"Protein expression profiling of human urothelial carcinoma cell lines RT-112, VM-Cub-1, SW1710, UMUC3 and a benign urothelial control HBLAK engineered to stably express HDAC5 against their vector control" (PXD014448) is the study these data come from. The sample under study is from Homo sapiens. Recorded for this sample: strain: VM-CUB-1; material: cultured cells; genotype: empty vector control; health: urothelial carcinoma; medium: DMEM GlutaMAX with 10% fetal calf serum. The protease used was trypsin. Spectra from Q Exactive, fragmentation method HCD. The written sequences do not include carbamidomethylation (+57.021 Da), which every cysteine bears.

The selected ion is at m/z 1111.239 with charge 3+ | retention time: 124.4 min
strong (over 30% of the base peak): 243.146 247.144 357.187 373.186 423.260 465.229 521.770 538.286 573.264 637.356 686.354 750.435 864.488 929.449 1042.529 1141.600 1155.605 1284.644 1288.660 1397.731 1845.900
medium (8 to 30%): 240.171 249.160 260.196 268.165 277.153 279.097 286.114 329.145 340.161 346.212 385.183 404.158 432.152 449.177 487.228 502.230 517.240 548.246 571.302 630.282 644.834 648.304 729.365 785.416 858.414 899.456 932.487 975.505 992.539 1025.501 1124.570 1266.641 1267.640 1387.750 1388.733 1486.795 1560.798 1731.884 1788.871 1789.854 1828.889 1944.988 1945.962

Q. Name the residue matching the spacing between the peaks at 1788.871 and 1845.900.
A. Difference 57.029, in line with glycine (G) (residue mass 57.021).

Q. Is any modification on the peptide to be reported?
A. None.

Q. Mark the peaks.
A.
m/z 260.196: y2 +IK
m/z 423.260: y3 +Y
m/z 538.286: y4 +D
m/z 637.356: y5 +V
m/z 750.435: y6 +L
m/z 864.488: y7 +N
m/z 992.539: y8 +Q
m/z 1155.605: y9 +Y
m/z 1284.644: y10 +E
m/z 1397.731: y11 +I
m/z 1560.798: y12 +Y
m/z 1731.884: y14 +GN
m/z 1788.871: y15 +G
m/z 1845.900: y16 +G
m/z 1944.988: y17 +V
m/z 243.146: b2 +NK
m/z 357.187: b3 +N
m/z 729.365: b6 +PFQ
m/z 858.414: b7 +E
m/z 929.449: b8 +A
m/z 465.229: b8^2+
m/z 1042.529: b9 +I
m/z 521.770: b9^2+
m/z 1141.600: b10 +V
m/z 571.302: b10^2+
m/z 1288.660: b11 +F
m/z 644.834: b11^2+
m/z 1387.750: b12 +V
m/z 1486.795: b13 +V
m/z 975.505: y8-NH3
m/z 1266.641: y10-H2O
m/z 1267.640: y10-NH3
m/z 1828.889: y16-NH3
m/z 340.161: b3-NH3
m/z 1025.501: b9-NH3
m/z 1124.570: b10-NH3
m/z 247.144: internal VF
m/z 249.160: internal YI-CO
m/z 277.153: internal YI
m/z 279.097: internal DY
m/z 286.114: internal GGGN
m/z 329.145: internal QEA
m/z 346.212: internal VFV
m/z 373.186: internal PFQ
m/z 487.228: internal NPFQ
m/z 502.230: internal PFQE
m/z 573.264: internal PFQEA
m/z 686.354: internal PFQEAI

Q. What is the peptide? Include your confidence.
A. NKNPFQEAIVFVVGGGNYIEYQNLVDYIK - secure, 99%